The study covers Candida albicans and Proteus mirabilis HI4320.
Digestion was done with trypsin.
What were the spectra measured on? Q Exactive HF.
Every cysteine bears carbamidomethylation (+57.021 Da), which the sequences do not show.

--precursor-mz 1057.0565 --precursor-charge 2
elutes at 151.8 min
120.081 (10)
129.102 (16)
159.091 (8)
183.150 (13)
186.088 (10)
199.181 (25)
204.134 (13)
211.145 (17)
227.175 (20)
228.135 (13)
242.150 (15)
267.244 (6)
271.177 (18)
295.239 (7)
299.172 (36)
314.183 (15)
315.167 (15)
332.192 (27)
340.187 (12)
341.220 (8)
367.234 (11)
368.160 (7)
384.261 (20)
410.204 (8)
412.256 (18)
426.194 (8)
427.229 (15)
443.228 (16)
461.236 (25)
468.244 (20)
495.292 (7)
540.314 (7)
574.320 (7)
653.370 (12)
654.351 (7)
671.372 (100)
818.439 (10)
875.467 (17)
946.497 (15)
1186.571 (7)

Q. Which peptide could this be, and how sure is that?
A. ILAGGLQAWQEAGFPLEQGK [high, 99%]

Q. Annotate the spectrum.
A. 204.134 is y2, 332.192 is y3, 461.236 is y4, 574.320 is y5, 671.372 is y6, 818.439 is y7, 875.467 is y8, 946.497 is y9, 227.175 is b2, 412.256 is b5, 129.102 is y1-H2O, 314.183 is y3-H2O, 315.167 is y3-NH3, 443.228 is y4-H2O, 654.351 is y6-NH3, 1186.571 is y11-NH3, 199.181 is a2, 384.261 is a5, 183.150 is PL-CO internal, 186.088 is QG internal, 211.145 is PL internal, 228.135 is GGL internal, 242.150 is LQ internal, 299.172 is GLQ internal, 340.187 is PLE internal, 468.244 is PLEQ internal, 120.081 is Imm-F, 159.091 is Imm-W

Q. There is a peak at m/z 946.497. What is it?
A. Peak m/z 946.497 -> y9: the last 9 residues (AGFPLEQGK), charge 1+.

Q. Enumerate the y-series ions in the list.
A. y2, y3, y4, y5, y6, y7, y8 and y9.

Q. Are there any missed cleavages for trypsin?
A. Zero missed sites.

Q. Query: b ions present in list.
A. b2 and b5.